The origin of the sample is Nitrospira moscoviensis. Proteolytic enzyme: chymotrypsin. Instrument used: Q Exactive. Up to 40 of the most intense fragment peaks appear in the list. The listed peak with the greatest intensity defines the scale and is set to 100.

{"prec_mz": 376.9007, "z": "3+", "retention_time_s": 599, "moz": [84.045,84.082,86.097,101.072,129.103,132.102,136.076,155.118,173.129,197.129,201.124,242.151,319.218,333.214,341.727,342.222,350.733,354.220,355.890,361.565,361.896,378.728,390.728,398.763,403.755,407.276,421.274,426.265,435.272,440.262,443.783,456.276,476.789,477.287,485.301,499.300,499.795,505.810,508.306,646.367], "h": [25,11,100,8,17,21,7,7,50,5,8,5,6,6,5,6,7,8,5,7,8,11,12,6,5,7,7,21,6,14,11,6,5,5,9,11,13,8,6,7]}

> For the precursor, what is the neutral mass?
Applying (m/z − 1.00728) × 3 yields 1127.680 Da.

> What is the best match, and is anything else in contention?
  TVDRRKIQL (99%)

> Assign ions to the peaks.
- y1, 132.102
- y6++, 407.276
- b2, 201.124
- b6++, 378.728
- b7++, 435.272
- b8++, 499.300
- y2-H2O, 242.151
- y6-NH3++, 398.763
- y7-NH3++, 456.276
- y8-NH3++, 505.810
- b7-H2O++, 426.265
- a2, 173.129
- Imm-Q-NH3, 84.045
- Imm-K-NH3, 84.082
- Imm-L/I, 86.097
- Imm-Q, 101.072

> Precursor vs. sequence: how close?
Theoretical m/z 376.8998; mass error +2.5 ppm.